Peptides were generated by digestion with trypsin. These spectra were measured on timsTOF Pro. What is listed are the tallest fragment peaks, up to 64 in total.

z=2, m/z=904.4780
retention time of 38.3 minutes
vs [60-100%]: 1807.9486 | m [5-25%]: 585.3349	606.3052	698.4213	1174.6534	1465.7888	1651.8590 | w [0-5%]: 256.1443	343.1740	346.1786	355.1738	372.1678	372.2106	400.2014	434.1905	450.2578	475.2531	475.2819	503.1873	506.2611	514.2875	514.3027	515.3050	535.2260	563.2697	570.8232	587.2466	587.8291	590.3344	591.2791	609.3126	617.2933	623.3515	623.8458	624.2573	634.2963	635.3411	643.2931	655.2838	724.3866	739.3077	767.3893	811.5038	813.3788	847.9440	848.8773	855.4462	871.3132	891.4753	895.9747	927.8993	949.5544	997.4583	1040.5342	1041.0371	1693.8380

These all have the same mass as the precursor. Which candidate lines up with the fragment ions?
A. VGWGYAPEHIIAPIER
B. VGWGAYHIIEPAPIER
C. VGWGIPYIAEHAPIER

The answer is A.

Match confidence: 99%
Fragment ions: 514.3027 = y(4) | 585.3349 = y(5) | 698.4213 = y(6) | 811.5038 = y(7) | 1174.6534 = y(10) | 587.8291 = y(10)^2 | 623.3515 = y(11)^2 | 1465.7888 = y(13) | 1651.8590 = y(14) | 343.1740 = b(3) | 400.2014 = b(4) | 563.2697 = b(5) | 634.2963 = b(6) | 997.4583 = b(9) | 724.3866 = y(13)-18^2 | 606.3052 = a(6) | 895.9747 = precursor-17^2 | 1807.9486 = precursor | 590.3344 = internal PEHII